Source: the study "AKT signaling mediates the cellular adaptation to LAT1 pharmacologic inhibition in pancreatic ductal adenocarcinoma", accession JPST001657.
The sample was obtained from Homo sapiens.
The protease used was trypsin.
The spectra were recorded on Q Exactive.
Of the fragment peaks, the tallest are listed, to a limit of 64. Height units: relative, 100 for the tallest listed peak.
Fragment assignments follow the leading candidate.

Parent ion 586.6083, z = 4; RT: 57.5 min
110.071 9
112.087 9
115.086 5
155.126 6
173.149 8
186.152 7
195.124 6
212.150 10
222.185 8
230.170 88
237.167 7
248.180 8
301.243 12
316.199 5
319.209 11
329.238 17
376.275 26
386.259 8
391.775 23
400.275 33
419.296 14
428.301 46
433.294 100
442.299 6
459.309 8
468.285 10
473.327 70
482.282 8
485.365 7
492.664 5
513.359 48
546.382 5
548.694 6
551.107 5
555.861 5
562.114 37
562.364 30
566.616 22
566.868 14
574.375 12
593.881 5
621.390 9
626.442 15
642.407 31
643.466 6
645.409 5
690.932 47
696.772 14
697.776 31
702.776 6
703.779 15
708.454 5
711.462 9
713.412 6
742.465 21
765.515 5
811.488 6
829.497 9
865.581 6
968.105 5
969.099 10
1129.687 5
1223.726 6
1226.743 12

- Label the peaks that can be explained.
  376.275  y1 +K(tmt)
473.327  y2 +P
237.167  y2^2
574.375  y3 +T
645.409  y4 +A
742.465  y5 +P
829.497  y6 +S
593.881  y7^2 +K(tmt)
642.407  y8^2 +P
690.932  y9^2 +P
329.238  b1 +(tmt)-V
400.275  b2 +A
513.359  b3 +I
626.442  b4 +I
391.775  b5^2 +R
482.282  b6^2 +T(ph)
811.488  y6-H2O
765.515  b5-NH3
865.581  b6-H3PO4
433.294  b6-H3PO4^2
301.243  a1
485.365  a3
562.114  prec-H3PO4^4
112.087  Imm-R-NH3
230.170  whole tag
562.364  prec-H3PO4^4+i

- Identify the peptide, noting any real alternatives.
  (tmt)-VAIIRT(ph)PPK(tmt)SPATPK(tmt)
Conf.: 99%